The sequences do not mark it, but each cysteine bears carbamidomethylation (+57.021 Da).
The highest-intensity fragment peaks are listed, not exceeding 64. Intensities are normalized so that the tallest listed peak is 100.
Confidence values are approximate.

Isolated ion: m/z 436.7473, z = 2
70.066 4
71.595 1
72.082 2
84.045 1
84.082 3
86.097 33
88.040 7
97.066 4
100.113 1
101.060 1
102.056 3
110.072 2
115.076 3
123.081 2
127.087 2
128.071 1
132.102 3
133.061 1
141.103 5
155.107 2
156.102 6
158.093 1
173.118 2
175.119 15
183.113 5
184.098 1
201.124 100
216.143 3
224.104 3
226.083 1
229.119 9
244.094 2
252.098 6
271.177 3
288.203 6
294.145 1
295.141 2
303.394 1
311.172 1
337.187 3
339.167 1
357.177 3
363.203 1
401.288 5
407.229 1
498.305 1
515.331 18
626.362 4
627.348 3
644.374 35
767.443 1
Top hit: DLENLLR
Conf.: uncertain
Lower-ranked matches: DIENLLR (uncertain); DLENILR (outside chance)
Precursor neutral mass: 871.480 Da
Peak annotations for the leading candidate: 201.124 = a(2) | 644.374 = y(5) | 86.097 = Imm-L/I | 515.331 = y(4) | 175.119 = y(1) | 229.119 = b(2) | 88.040 = a(1) | 288.203 = y(2) | 401.288 = y(3) | 626.362 = y(5)-18 | 627.348 = y(5)-17 | 357.177 = int(LEN) | 271.177 = y(2)-17 | 102.056 = Imm-E | 244.094 = int(EN) | 339.167 = int(LEN-18) | 498.305 = y(4)-17 | 158.093 = y(1)-17 | 226.083 = int(EN-18) | 84.045 = Imm-E-18

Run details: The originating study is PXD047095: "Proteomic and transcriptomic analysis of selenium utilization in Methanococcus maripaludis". Organism(s): Methanococcus maripaludis. The sample: strain: JJ (DSM 2067); genome: CP026606; material: cells; medium: McSe medium. Protease: trypsin. Instrument: Q Exactive, HCD.